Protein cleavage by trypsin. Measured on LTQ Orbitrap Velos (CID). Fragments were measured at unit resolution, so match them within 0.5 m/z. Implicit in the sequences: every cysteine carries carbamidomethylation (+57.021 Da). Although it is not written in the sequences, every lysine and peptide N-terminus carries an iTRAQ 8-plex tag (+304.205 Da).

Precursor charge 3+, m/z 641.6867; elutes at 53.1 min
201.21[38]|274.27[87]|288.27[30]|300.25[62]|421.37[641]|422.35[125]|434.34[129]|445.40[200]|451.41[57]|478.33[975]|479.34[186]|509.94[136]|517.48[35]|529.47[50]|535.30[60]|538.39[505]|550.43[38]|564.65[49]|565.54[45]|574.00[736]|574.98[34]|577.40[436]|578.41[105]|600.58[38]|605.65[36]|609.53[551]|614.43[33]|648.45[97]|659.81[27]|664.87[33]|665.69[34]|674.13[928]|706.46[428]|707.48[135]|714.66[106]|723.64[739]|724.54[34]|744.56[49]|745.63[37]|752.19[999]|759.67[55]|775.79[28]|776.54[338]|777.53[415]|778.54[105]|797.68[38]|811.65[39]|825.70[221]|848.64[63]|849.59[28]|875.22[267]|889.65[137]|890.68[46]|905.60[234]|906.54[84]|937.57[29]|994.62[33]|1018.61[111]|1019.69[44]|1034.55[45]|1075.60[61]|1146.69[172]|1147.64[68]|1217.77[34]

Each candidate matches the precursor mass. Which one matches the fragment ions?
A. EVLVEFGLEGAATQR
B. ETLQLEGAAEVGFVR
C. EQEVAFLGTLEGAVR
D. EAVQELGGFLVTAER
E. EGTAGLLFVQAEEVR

ETLQLEGAAEVGFVR, labeled B. Series b and y, matched ions: 3 for A, 21 for B, 4 for C, 4 for D and 3 for E.

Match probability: 0.99
Ion assignments: 274.27 is y2; 421.37 is y3; 478.33 is y4; 577.40 is y5; 706.46 is y6; 777.53 is y7; 848.64 is y8; 905.60 is y9; 1034.55 is y10; 434.34 is b1; 535.30 is b2; 648.45 is b3; 776.54 is b4; 889.65 is b5; 1018.61 is b6; 1075.60 is b7; 538.39 is b7 2+; 1146.69 is b8; 574.00 is b8 2+; 1217.77 is b9; 609.53 is b9 2+; 674.13 is b10 2+; 723.64 is b11 2+; 752.19 is b12 2+; 825.70 is b13 2+; 875.22 is b14 2+; 529.47 is b7-H2O 2+; 600.58 is b9-H2O 2+; 714.66 is b11-H2O 2+; 422.35 is y3 iso1; 479.34 is y4 iso1; 578.41 is y5 iso1; 707.48 is y6 iso1; 778.54 is y7 iso1; 849.59 is y8 iso1; 890.68 is b5 iso1; 906.54 is y9 iso1; 1019.69 is b6 iso1